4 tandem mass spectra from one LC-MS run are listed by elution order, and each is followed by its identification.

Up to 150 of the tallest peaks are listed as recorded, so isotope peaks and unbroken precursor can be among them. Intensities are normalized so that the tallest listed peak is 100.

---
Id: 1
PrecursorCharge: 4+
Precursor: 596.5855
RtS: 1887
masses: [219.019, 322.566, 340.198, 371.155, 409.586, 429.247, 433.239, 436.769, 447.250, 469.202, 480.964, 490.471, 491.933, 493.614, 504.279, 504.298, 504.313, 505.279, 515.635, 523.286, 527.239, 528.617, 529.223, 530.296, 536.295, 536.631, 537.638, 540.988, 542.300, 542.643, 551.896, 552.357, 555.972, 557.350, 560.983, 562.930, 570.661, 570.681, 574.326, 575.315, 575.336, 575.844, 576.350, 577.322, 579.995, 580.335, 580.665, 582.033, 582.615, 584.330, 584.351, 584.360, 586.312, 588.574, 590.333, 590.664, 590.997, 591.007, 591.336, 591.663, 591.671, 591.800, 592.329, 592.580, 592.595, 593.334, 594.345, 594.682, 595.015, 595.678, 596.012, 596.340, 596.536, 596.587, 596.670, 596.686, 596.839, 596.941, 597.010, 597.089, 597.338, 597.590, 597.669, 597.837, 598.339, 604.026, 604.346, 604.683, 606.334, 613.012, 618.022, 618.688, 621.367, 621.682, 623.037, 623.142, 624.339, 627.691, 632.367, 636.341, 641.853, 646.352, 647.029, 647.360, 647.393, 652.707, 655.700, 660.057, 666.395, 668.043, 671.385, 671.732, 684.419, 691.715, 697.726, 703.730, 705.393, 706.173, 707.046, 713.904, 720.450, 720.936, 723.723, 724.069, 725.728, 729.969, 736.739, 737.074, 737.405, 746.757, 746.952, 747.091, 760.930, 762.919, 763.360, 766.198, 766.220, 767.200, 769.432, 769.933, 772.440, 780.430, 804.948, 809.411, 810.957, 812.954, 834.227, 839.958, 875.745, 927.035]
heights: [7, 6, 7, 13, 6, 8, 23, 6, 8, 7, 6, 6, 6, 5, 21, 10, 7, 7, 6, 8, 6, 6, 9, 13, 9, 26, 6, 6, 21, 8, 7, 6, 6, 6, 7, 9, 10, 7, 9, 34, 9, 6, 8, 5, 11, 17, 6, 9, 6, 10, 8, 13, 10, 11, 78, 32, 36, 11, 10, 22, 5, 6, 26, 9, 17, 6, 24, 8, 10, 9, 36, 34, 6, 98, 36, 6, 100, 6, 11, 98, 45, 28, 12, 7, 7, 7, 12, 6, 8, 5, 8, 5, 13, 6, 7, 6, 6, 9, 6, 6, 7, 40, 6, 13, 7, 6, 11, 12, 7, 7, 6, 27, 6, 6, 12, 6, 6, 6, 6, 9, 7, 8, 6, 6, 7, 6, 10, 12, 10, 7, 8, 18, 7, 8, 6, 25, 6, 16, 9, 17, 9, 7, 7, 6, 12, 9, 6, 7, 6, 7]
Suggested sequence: APSDPRLRQFLQKSLAAATGKQ
Conf.: fairly confident, 90%
Alternatives: none
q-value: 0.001; Species: Mus musculus; Order not fixed by the main ion series: A1-D4, P5-R8, Q9-Q12, T19-G20, K21-Q22
Fragment annotation:
| m/z | ion |
|---|---|
| 371.155 | b_4 |
| 433.239 | y_4 |
| 447.250 | b_8++ |
| 504.279 | y_5 |
| 505.279 | y_5 isotope |
| 542.300 | b_14+++ |
| 575.315 | y_6 |
| 579.995 | b_15+++ |
| 580.335 | b_15+++ isotope |
| 580.665 | b_15+++ 2nd isotope |
| 592.329 | precursor-NH3++++ |
| 592.580 | precursor-NH3++++ isotope |
| 596.587 | precursor++++ |
| 596.839 | precursor++++ isotope |
| 597.089 | precursor++++ 2nd isotope |
| 597.338 | precursor++++ 3rd isotope |
| 646.352 | y_7 |
| 647.360 | y_7 isotope |
| 671.732 | y_18+++ |
| 703.730 | b_20+++ |
| 705.393 | b_12++ |
| 760.930 | b_13-NH3++ |
| 769.432 | b_13++ |
| 769.933 | b_13++ isotope |
| 812.954 | b_14++ |

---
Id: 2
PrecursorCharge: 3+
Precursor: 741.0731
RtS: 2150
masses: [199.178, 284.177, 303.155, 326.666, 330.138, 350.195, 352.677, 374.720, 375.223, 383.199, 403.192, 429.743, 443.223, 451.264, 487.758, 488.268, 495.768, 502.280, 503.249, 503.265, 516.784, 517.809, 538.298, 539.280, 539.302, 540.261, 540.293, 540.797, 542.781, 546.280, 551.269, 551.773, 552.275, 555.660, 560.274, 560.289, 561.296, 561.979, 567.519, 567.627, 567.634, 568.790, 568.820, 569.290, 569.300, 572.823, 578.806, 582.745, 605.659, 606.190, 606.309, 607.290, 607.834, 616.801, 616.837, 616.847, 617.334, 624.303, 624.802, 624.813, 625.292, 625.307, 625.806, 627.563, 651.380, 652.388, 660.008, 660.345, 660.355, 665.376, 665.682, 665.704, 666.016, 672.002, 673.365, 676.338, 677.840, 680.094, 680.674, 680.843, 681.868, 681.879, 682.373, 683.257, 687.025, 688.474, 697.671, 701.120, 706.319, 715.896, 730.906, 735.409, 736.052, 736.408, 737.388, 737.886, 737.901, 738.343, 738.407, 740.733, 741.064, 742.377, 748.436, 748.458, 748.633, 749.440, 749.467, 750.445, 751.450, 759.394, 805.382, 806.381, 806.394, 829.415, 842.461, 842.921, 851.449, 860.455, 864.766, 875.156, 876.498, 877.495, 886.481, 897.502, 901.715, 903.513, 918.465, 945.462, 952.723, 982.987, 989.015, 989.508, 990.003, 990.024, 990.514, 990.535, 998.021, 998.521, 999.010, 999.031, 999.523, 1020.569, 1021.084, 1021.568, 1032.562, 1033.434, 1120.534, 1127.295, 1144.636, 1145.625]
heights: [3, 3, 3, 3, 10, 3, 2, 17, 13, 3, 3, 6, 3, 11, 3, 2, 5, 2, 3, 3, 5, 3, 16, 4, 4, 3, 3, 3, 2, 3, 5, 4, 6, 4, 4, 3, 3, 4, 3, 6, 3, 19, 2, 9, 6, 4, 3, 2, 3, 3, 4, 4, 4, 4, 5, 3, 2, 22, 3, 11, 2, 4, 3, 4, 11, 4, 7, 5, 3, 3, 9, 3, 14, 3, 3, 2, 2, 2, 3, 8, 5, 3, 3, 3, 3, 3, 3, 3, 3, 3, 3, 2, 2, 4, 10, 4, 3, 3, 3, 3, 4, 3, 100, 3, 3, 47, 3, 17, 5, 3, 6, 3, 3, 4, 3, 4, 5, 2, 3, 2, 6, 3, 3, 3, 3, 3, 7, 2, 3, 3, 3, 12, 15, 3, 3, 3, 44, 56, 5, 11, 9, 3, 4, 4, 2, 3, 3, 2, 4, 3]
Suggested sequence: LLPQIHEAEISNQPLSRLY
Conf.: confident, 99%
Alternatives: none
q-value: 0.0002; Species: Mus musculus; Order not fixed by the main ion series: P3-A8, E9-I10, R17-L18
Fragment annotation:
| m/z | ion |
|---|---|
| 199.178 | a_2 |
| 374.720 | y_6++ |
| 375.223 | y_6++ isotope |
| 429.743 | y_7-H2O++ |
| 443.223 | internal-ISNQ |
| 451.264 | y_3 |
| 495.768 | y_8++ |
| 538.298 | y_4 |
| 539.280 | y_9++ |
| 539.302 | y_4 isotope |
| 572.823 | b_10++ |
| 607.834 | b_11-NH3++ |
| 651.380 | y_5 |
| 652.388 | y_5 isotope |
| 660.355 | y_11++ |
| 665.682 | y_17+++ |
| 666.016 | y_17+++ isotope |
| 673.365 | b_12++ |
| 676.338 | internal-PQIHEA |
| 735.409 | precursor-NH3+++ |
| 737.388 | b_13++ |
| 737.886 | b_13++ isotope |
| 748.436 | y_6 |
| 749.440 | y_6 isotope |
| 750.445 | y_6 2nd isotope |
| 751.450 | y_6 3rd isotope |
| 842.461 | b_15++ |
| 876.498 | y_7 |
| 877.495 | y_7 isotope |
| 989.015 | y_17-H2O++ |
| 989.508 | y_17-NH3++ |
| 990.003 | y_17-NH3++ isotope |
| 998.021 | y_17++ |
| 998.521 | y_17++ isotope |
| 999.031 | y_17++ 2nd isotope |
| 1020.569 | b_18++ |
| 1144.636 | b_10 |

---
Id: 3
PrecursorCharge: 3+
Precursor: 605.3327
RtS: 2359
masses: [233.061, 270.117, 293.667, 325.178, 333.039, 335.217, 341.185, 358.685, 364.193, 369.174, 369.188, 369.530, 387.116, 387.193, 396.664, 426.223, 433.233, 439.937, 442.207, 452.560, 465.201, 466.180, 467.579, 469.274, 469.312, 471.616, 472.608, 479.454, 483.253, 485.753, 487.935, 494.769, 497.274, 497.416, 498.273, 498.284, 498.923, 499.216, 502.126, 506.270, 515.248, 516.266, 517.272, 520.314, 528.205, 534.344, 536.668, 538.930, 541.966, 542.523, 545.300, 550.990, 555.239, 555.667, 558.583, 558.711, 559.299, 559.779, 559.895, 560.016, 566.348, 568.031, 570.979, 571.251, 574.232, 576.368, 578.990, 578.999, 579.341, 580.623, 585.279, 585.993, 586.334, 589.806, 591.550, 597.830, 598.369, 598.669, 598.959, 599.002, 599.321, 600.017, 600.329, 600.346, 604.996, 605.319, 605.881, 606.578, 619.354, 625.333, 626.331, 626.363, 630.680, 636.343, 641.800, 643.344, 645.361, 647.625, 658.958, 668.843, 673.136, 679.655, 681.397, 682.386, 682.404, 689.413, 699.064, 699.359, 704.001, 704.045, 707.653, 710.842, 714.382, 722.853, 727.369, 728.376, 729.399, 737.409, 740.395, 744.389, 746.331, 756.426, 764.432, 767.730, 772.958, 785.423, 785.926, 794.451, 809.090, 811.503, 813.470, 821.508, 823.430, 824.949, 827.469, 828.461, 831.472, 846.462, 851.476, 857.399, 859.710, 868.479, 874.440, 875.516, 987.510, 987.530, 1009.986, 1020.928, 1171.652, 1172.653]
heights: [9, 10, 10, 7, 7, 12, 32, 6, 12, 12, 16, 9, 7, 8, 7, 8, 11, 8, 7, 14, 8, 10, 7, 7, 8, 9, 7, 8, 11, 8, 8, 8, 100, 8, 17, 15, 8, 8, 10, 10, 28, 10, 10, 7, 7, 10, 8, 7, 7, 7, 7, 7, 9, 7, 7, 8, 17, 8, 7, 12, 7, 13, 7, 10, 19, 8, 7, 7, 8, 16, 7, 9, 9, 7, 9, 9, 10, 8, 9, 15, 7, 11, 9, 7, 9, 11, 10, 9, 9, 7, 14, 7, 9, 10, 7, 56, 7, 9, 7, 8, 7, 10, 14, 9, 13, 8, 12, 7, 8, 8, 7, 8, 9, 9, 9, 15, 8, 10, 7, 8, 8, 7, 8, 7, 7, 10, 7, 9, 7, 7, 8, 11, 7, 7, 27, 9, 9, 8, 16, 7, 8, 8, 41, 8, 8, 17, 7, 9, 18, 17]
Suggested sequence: [+42.0106]-ANLERTFIAIKPDGVQ
Conf.: fairly confident, 90%
Alternatives: none
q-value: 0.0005; Order not fixed by the main ion series: A1-L3, E4-R5, P12-Q16
Fragment annotation:
| m/z | ion |
|---|---|
| 341.185 | b_3 |
| 364.193 | b_6++ |
| 485.753 | b_8-NH3++ |
| 515.248 | y_5 |
| 625.333 | y_6-H2O |
| 626.331 | b_5 |
| 643.344 | y_6 |
| 727.369 | b_6 |
| 737.409 | y_13++ |
| 756.426 | y_7 |
| 827.469 | y_8 |
| 874.440 | b_7 |
| 987.530 | b_8 |
| 1171.652 | b_10 |
| 1172.653 | b_10 isotope |

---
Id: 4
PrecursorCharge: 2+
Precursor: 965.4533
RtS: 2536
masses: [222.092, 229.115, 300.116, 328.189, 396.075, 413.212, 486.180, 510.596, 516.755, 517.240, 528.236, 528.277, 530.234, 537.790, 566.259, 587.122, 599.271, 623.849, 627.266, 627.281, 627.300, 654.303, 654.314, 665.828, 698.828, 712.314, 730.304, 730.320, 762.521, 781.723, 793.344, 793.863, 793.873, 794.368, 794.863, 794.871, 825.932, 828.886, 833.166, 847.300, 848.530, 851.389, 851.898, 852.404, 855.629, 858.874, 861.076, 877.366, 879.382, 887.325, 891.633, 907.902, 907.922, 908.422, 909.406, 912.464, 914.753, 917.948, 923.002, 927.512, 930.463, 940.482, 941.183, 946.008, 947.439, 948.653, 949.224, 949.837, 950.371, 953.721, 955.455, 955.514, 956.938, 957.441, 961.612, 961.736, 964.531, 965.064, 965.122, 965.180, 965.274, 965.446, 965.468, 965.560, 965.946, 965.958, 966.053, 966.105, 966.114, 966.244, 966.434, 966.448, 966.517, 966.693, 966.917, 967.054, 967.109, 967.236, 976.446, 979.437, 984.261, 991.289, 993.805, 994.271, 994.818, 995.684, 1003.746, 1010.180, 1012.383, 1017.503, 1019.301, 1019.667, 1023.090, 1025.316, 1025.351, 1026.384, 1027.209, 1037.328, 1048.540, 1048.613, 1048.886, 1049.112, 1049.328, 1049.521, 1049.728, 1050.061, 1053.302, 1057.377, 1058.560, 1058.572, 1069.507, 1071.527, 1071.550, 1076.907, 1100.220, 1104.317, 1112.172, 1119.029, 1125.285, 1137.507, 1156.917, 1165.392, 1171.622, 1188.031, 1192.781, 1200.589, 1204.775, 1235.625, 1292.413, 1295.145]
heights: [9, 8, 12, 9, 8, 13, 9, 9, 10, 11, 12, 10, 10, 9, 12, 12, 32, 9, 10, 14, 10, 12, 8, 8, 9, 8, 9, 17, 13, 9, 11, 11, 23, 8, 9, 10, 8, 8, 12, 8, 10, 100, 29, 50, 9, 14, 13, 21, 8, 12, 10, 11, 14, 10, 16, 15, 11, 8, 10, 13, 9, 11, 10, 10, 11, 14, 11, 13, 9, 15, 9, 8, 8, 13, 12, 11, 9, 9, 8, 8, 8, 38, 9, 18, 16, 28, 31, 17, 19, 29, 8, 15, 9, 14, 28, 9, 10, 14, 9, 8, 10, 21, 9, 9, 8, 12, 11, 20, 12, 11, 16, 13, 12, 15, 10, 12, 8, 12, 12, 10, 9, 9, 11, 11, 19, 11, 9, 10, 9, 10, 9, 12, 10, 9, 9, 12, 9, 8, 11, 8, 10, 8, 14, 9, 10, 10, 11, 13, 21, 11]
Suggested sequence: LDPSDAMFVDVIHTDSAP
Conf.: fairly confident, 90%
Alternatives: none
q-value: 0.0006; Species: Mus musculus; Order not fixed by the main ion series: L1-D2, P3-D5, D10-I12, H13-D15, S16-A17
Fragment annotation:
| m/z | ion |
|---|---|
| 229.115 | b_2 |
| 528.236 | b_5 |
| 599.271 | b_6 |
| 627.266 | y_6 |
| 730.304 | b_7 |
| 793.863 | y_15-H2O++ |
| 794.368 | y_15-H2O++ isotope |
| 794.863 | y_15-H2O++ 2nd isotope |
| 794.871 | y_15-H2O++ 2nd isotope |
| 828.886 | b_15++ |
| 851.389 | y_16++ |
| 851.898 | y_16++ isotope |
| 852.404 | y_16++ 2nd isotope |
| 877.366 | b_8 |
| 907.922 | b_17++ |
| 908.422 | b_17++ isotope |
| 956.938 | precursor-NH3++ |
| 957.441 | precursor-NH3++ isotope |
| 965.446 | precursor++ |
| 965.946 | precursor++ isotope |
| 976.446 | b_9 |
| 1200.589 | y_11 |

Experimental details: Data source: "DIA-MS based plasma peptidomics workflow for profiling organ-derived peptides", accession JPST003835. The sample originates from Mus musculus. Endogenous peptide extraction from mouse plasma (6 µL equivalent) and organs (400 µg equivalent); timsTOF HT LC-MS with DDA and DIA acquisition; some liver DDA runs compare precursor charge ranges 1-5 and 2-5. Recorded for this sample: material: pancreas; extract: endogenous peptide extract. Sample preparation did not include digestion with a protease. MS/MS acquired on timsTOF HT.